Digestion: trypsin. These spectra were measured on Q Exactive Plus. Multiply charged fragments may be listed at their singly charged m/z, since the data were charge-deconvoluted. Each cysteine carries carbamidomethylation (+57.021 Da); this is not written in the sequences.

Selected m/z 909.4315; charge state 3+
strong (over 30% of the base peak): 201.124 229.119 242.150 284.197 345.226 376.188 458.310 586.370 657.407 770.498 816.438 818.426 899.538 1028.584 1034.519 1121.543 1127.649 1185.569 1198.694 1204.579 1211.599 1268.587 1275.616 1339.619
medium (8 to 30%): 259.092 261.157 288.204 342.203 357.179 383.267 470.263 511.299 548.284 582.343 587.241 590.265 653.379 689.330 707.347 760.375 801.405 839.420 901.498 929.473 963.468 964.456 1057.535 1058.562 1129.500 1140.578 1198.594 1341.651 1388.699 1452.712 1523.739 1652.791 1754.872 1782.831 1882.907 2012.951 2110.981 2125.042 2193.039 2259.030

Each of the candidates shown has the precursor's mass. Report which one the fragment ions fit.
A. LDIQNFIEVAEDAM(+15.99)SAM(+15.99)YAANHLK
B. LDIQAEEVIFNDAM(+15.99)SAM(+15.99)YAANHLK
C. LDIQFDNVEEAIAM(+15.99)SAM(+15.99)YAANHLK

C: LDIQFDNVEEAIAM(+15.99)SAM(+15.99)YAANHLK.

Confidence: confident
Peak labels: 511.299 (y4), 582.343 (y5), 653.379 (y6), 816.438 (y7), 963.468 (y8), 1034.519 (y9), 1121.543 (y10), 1268.587 (y11), 1339.619 (y12), 1452.712 (y13), 1523.739 (y14), 1652.791 (y15), 229.119 (b2), 342.203 (b3), 470.263 (b4), 1204.579 (y11-CH4SO), 1275.616 (y12-CH4SO), 1388.699 (y13-CH4SO), 2193.039 (y20-CH4SO), 201.124 (a2), 357.179 (DIQ internal)